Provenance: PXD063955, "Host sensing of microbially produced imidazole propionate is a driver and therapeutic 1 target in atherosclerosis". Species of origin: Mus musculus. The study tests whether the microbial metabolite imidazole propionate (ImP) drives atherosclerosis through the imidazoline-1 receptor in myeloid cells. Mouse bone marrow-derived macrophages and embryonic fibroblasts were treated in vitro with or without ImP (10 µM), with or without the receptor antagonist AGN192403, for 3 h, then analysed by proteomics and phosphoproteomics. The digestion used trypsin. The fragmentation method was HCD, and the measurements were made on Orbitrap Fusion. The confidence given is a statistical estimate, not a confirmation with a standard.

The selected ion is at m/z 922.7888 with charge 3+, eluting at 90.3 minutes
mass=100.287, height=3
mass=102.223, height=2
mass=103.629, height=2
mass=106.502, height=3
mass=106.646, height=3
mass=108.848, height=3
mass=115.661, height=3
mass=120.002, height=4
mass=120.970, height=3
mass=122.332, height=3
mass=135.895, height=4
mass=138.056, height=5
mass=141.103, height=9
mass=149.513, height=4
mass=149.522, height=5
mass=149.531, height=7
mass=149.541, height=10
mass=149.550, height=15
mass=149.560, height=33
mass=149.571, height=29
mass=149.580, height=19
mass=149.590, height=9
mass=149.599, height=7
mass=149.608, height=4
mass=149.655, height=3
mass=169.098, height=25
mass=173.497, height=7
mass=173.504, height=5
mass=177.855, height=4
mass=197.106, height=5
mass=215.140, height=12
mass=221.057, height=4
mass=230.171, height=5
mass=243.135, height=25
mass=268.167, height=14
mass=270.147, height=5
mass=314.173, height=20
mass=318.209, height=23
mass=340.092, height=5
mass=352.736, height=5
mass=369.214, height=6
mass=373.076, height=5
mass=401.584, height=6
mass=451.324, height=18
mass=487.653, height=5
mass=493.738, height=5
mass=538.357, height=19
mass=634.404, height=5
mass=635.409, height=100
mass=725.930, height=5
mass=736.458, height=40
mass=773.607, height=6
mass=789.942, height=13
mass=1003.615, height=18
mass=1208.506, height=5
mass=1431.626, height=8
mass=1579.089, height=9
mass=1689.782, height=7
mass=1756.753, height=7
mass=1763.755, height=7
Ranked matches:
  LEAIEDDSGRETDSSSAPAVTPSK[+304.2071]: strong
Modified residues: a TMTpro tag on K24
Calculated mass: 2765.3528 Da
Precursor error: -3.0 ppm
Organism: Mus musculus
Measured neutral mass: 2765.345 Da
What each peak is: 141.103 int(AP-CO), 169.098 int(AP), 215.140 a2+, 243.135 b2+, 268.167 int(PAV), 314.173 b3+, 318.209 y3++, 369.214 int(PAVT), 451.324 y1+, 538.357 y2+, 635.409 y3+, 736.458 y4+, 1003.615 y7+, 1431.626 b13+, 1763.755 b17+